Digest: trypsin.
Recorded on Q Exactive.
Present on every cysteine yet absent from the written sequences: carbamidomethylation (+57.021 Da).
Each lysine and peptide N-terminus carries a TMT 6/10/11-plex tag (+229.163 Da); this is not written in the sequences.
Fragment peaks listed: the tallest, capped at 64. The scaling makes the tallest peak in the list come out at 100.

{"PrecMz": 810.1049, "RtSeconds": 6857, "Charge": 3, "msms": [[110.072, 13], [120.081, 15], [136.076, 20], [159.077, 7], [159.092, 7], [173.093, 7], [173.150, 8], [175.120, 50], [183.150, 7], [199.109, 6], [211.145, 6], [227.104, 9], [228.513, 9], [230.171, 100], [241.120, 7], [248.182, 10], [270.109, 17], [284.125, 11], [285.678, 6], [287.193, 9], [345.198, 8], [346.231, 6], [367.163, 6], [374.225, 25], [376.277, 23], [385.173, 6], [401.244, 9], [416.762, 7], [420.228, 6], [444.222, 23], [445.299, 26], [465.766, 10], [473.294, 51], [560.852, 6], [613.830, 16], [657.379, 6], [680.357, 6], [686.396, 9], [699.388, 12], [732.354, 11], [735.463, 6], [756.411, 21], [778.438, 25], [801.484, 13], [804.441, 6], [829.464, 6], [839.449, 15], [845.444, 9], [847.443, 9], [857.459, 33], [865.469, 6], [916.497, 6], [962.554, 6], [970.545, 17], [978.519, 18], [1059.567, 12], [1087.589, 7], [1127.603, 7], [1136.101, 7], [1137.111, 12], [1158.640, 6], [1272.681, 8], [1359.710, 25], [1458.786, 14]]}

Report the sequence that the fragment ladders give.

Precursor at m/z 810.1049 and 3+, hence neutral mass 2427.293 Da.

y series, reading in from the C-terminus, initial value water plus a proton (19.018):
y1 175.120: +156.102 = R
y ion 444.222: +269.102 = residues left unassigned
y ion 801.484: +357.262 = K(+229.16)
y ion 1059.567: +258.083 = maybe E + E
y ion 1158.640: +99.073 = V
y ion 1272.681: +114.041 = N
y ion 1359.710: +87.029 = S
y ion 1458.786: +99.076 = V
Remainder from the last y ion to MH+: 969.51 = residues left unassigned

b-ion series, N-terminus onward, starting at 1.007 (a proton):
b1 287.193: +286.186 = G with the terminal +229.16
b2 374.225: +87.032 = S
b3 473.294: +99.069 = V
b5 699.388: +226.094 = possibly E + P
b6 756.411: +57.023 = G
b7 857.459: +101.048 = T
b8 970.545: +113.086 = L/I

That gives GSV[226.094 Da]GTLVSNV[258.083 Da]K[269.102 Da]R; these steps do not settle the rest. L stands for leucine or isoleucine, which have the same mass.

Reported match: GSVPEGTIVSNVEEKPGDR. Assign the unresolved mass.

226.094: PE, 226.095 by calculation
258.083: EE, 258.085 by calculation
269.102: PGD, 269.101 by calculation
Peptide mass: 2427.301 Da (calculated).

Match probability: 99%
Interpreted peaks: 159.077 int. GT, 175.120 y1, 199.109 int. PE-CO, 227.104 int. PE, 230.171 whole tag, 270.109 int. PGD, 284.125 int. PEG, 287.193 b1, 346.231 a2, 374.225 b2, 385.173 int. PEGT, 401.244 y5^2+, 444.222 y4, 445.299 a3, 465.766 y6^2+, 473.294 b3, 680.357 y10^2+, 699.388 b5, 756.411 b6, 801.484 y5, 804.441 p-NH3^3+, 829.464 a7, 839.449 b7-H2O, 857.459 b7, 865.469 y14^2+, 970.545 b8, 978.519 y16^2+, 1059.567 y7, 1127.603 b18^2+, 1158.640 y8, 1272.681 y9, 1359.710 y10, 1458.786 y11